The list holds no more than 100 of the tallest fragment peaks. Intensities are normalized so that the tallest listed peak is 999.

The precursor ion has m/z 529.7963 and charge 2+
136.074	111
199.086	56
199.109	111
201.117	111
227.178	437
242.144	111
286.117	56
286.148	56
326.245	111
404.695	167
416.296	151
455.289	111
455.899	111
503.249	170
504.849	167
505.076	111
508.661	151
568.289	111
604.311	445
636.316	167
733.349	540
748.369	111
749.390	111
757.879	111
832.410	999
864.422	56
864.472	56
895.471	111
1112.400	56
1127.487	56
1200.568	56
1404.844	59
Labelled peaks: 227.18 b2, 286.15 y2-18, 326.25 b3, 455.29 b4, 503.25 y4, 604.31 y5, 733.35 y6, 832.41 y7
Putative peptide: LLVETAQER (0.99)
Elemental formula: C45H79N13O16 | Share of listed intensity explained: 54% | Bond coverage: 4 of 8 | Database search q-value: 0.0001 | Observed mass: 1057.578 Da | Order not fixed by the main ion series: A6-R9

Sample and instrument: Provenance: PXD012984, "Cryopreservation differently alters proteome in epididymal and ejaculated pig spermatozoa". The sample was taken from Sus scrofa domesticus. The proteins had been digested by trypsin. MS/MS acquired on TripleTOF 5600.